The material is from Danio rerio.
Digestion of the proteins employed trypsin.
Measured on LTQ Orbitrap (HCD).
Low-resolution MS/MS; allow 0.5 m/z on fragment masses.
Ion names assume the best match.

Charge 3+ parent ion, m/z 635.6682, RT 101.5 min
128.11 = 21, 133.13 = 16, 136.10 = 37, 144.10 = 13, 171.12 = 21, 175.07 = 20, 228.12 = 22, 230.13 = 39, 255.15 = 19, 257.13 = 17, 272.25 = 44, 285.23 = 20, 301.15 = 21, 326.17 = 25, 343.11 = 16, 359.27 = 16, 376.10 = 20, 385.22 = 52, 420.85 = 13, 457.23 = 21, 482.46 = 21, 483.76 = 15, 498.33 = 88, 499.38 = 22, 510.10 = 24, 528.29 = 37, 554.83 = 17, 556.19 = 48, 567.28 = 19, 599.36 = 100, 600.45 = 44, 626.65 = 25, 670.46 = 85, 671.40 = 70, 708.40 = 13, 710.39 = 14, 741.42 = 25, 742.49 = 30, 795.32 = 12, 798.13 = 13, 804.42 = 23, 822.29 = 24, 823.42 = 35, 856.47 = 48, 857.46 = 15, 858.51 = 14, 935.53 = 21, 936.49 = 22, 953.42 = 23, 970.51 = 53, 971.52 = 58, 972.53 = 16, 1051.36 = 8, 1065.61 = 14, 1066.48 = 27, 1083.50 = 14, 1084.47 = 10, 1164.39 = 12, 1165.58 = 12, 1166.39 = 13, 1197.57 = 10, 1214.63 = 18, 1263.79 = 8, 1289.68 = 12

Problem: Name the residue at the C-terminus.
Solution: Arginine, i.e. R.

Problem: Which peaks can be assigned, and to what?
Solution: [(136.10, "imm Y"), (171.12, "b2"), (175.07, "y1"), (255.15, "y2-NH3"), (272.25, "y2"), (385.22, "y3"), (457.23, "b6"), (498.33, "y4"), (499.38, "y4 isotope"), (528.29, "b7"), (599.36, "y5"), (600.45, "y5 isotope"), (670.46, "y6"), (741.42, "y7"), (822.29, "b9"), (823.42, "y16-H2O(2+)"), (856.47, "y8"), (857.46, "y8 isotope"), (935.53, "b10"), (970.51, "y9"), (1065.61, "y10-H2O"), (1083.50, "y10"), (1084.47, "y10 isotope"), (1164.39, "b12"), (1197.57, "y11-NH3"), (1214.63, "y11")]

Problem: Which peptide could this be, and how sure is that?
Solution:
1. IGAAGSAYMINDAATILPR (confident, 99%)

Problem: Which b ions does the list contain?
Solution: b2, b6, b7, b9, b10 and b12.

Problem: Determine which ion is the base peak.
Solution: m/z 599.36 is due to y5, that is, the last 5 residues (TILPR), charge 1+.

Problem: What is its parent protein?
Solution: Vitellogenin 2 (vtg2, Q1MTC4), residues 642 to 660; the same sequence is also encoded elsewhere (other genes: 6).